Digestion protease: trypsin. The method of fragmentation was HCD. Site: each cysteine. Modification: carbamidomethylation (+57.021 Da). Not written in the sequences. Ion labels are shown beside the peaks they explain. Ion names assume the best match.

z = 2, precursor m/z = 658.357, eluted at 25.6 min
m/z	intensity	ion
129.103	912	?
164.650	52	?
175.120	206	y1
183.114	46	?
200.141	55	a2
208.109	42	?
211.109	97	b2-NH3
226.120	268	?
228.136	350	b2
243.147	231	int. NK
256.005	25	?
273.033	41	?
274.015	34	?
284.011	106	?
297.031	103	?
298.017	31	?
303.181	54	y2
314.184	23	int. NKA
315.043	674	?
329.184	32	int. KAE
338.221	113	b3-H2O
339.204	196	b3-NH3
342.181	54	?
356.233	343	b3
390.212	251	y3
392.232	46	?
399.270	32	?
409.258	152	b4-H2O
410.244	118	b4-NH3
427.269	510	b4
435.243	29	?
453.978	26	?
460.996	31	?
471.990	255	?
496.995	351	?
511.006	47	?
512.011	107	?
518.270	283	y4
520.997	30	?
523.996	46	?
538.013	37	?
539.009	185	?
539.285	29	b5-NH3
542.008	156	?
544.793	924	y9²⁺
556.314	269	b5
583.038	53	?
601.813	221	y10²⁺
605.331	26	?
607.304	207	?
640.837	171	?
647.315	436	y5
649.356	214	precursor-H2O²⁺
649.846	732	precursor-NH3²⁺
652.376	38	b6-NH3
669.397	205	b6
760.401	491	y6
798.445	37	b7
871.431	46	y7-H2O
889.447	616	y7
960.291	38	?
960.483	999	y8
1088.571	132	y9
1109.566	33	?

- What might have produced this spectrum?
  {"LNKAEIEQSQR": 0.99}

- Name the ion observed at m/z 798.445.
  m/z 798.445: b7, the first 7 residues (LNKAEIE), charge 1+.

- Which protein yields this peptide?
  Ras-related protein Rab-28 (RAB28, P51157), residues 182 to 192.

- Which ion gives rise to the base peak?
  The ion observed at m/z 960.483 is y8. It represents the last 8 residues (AEIEQSQR), charge 1+.